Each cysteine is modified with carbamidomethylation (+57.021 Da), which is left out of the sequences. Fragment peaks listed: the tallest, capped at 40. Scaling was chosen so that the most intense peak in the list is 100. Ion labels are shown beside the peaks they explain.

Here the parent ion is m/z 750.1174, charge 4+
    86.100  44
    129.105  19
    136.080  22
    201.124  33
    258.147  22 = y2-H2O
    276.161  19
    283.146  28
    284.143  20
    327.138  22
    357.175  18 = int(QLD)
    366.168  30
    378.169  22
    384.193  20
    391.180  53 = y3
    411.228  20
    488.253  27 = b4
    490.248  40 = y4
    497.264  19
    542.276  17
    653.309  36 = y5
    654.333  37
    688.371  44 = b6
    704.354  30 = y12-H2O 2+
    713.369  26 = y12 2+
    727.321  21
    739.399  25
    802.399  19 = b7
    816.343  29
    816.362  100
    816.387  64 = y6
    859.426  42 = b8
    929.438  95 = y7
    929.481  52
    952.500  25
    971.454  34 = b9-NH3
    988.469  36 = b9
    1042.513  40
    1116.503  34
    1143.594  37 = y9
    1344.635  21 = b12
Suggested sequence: KMDLTVNGEQLDLDPGQTLIYYVDEK
Confidence: 0.90
PTMs: none; Mass error: -9.5 ppm; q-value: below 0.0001; Organism: Homo sapiens; Precursor neutral mass: 2996.440 Da; Order not shown by the fragments: K1-L4, T5-V6, Q10-D12, L13-D14, P15-Q17, T18-L19, D24-K26

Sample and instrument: Source species: Homo sapiens. Sample details: strain: 201B7 induced pluripotent stem cell line (passage 32); material: cell lysate tryptic digest. Proteolysis: trypsin. Data acquired on TripleTOF 5600.